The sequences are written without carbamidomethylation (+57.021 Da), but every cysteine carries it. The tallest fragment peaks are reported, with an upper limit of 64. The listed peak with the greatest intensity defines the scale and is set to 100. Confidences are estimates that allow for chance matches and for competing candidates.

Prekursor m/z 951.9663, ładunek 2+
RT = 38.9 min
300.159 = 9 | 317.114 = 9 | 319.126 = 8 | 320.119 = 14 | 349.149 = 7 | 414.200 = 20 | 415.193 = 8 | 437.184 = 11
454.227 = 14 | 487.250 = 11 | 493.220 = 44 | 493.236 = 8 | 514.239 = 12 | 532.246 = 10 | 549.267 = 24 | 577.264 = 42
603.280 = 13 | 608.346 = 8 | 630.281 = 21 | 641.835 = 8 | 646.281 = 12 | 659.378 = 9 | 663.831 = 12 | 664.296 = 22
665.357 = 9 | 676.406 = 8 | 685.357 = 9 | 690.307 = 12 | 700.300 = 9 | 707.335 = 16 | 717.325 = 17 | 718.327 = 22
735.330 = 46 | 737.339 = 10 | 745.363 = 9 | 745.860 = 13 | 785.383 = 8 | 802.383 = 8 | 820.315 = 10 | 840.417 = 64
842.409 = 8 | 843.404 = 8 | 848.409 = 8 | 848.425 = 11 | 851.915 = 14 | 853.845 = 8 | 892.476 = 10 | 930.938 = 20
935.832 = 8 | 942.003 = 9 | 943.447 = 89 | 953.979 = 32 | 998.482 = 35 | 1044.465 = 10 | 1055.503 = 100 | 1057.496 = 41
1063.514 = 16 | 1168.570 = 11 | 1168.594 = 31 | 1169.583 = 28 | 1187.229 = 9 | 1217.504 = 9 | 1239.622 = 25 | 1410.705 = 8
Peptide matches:
#1 AEVNYSAIGGTPLHSACR (uncertain)
#2 AEVNYASIGGTPLHSACR (outside chance)
The peaks leave doubt about the order of one residue pair.
Measured neutral mass: 1901.918 Da
Assignments, taking the likeliest candidate:
300.159 = 9 (b3) | 317.114 = 9 (unknown) | 319.126 = 8 (unknown) | 320.119 = 14 (unknown) | 349.149 = 7 (unknown) | 414.200 = 20 (b4) | 415.193 = 8 (unknown) | 437.184 = 11 (unknown)
454.227 = 14 (unknown) | 487.250 = 11 (unknown) | 493.220 = 44 (y4) | 493.236 = 8 (unknown) | 514.239 = 12 (unknown) | 532.246 = 10 (unknown) | 549.267 = 24 (a5) | 577.264 = 42 (b5)
603.280 = 13 (unknown) | 608.346 = 8 (unknown) | 630.281 = 21 (y5) | 641.835 = 8 (unknown) | 646.281 = 12 (b6-H2O) | 659.378 = 9 (unknown) | 663.831 = 12 (y13^2+) | 664.296 = 22 (b6)
665.357 = 9 (unknown) | 676.406 = 8 (unknown) | 685.357 = 9 (unknown) | 690.307 = 12 (unknown) | 700.300 = 9 (unknown) | 707.335 = 16 (a7) | 717.325 = 17 (b7-H2O) | 718.327 = 22 (unknown)
735.330 = 46 (b7) | 737.339 = 10 (unknown) | 745.363 = 9 (y14^2+) | 745.860 = 13 (y14^2+ 13C) | 785.383 = 8 (unknown) | 802.383 = 8 (y15^2+) | 820.315 = 10 (unknown) | 840.417 = 64 (y7)
842.409 = 8 (unknown) | 843.404 = 8 (y16-NH3^2+) | 848.409 = 8 (b8) | 848.425 = 11 (unknown) | 851.915 = 14 (y16^2+) | 853.845 = 8 (unknown) | 892.476 = 10 (unknown) | 930.938 = 20 (unknown)
935.832 = 8 (unknown) | 942.003 = 9 (unknown) | 943.447 = 89 (p-NH3^2+) | 953.979 = 32 (unknown) | 998.482 = 35 (y9) | 1044.465 = 10 (unknown) | 1055.503 = 100 (y10) | 1057.496 = 41 (unknown)
1063.514 = 16 (b11) | 1168.570 = 11 (unknown) | 1168.594 = 31 (y11) | 1169.583 = 28 (unknown) | 1187.229 = 9 (unknown) | 1217.504 = 9 (unknown) | 1239.622 = 25 (y12) | 1410.705 = 8 (b14)

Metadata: The sample originates from Adineta vaga. Recorded for this sample: material: whole animal soluble protein extract. Proteolysis: trypsin. Instrument | timsTOF Pro.